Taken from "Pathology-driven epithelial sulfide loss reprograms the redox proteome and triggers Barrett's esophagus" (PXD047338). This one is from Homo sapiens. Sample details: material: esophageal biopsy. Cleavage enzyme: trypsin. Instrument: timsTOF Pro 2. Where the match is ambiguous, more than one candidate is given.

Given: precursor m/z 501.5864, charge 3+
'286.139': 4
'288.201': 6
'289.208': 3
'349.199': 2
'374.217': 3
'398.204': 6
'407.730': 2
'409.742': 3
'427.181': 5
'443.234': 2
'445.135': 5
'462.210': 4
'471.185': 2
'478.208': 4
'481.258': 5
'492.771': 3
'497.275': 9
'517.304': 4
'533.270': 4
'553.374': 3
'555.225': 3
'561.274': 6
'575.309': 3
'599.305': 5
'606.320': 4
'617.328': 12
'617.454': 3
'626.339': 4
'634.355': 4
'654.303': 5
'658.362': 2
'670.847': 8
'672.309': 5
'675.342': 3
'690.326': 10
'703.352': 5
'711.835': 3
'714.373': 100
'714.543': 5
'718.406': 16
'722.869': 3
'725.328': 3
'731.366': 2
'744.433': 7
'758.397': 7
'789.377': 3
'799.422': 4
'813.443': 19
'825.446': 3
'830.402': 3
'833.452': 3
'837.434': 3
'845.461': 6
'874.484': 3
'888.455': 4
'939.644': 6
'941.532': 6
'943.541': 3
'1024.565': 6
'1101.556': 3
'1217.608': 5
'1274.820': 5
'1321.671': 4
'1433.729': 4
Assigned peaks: y_6 (714.37); y_7 (813.44); y_5 (617.33); y_2 (288.20); y_8 (941.53); b_6-H2O (672.31); y_10 (1217.61); int(PDVD) (427.18); y_5-H2O (599.31); b_3 (286.14); b_7 (789.38)
Interpretation: VEGEM(+15.99)KVPDVDIR 0.99
Mods: oxidation on M5
Formula: C63H107N17O23S
Intensity explained: 42%
Bonds covered: 6 of 12
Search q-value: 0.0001
Taxon: Homo sapiens
Observed mass: 1501.737 Da